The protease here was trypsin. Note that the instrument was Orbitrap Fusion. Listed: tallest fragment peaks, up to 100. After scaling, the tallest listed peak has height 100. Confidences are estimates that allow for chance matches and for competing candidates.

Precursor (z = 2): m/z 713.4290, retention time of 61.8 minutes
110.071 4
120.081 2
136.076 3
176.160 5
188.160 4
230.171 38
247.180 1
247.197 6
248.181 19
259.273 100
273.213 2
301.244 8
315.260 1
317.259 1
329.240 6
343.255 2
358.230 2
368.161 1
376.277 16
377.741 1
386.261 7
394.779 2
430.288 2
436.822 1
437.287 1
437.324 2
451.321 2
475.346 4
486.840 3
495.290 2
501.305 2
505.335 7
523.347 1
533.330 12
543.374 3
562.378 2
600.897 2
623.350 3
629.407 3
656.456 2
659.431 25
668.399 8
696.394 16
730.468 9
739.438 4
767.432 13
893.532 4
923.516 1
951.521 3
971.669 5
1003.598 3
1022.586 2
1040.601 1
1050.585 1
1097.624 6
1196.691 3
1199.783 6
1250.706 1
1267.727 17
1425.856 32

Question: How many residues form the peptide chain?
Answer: 9 residues long.

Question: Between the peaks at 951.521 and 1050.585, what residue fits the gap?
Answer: A difference of 99.064 is observed; it matches valine (V), residue mass 99.068.

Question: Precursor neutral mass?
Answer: 1424.843 Da, from (m/z − 1.00728) × 2.

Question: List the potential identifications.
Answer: [TMT6plex]-VGFYAPSVK[TMT6plex] (secure, 99%)

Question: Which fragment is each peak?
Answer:
| m/z | ion |
|---|---|
| 120.081 | Imm-F |
| 136.076 | Imm-Y |
| 230.171 | whole tag |
| 301.244 | a1 |
| 329.240 | b1 |
| 368.161 | internal-GFY |
| 376.277 | y1 |
| 386.261 | b2 |
| 475.346 | y2 |
| 505.335 | a3 |
| 533.330 | b3 |
| 562.378 | y3 |
| 659.431 | y4 |
| 668.399 | a4 |
| 696.394 | b4 |
| 730.468 | y5 |
| 739.438 | a5 |
| 767.432 | b5 |
| 893.532 | y6 |
| 923.516 | a7 |
| 951.521 | b7 |
| 1022.586 | y7-18 |
| 1040.601 | y7 |
| 1050.585 | b8 |
| 1097.624 | y8 |
| 1425.856 | precursor |

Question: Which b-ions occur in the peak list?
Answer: b1, b2, b3, b4, b5, b7 and b8.

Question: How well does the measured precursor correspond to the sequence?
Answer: We calculate m/z 713.4289, so the error is +0.1 ppm.

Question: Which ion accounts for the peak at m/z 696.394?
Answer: m/z: 696.394 | Ion: b4 | Description: the first 4 residues (VGFY), charge 1+

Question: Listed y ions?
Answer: y1, y2, y3, y4, y5, y6, y7 and y8.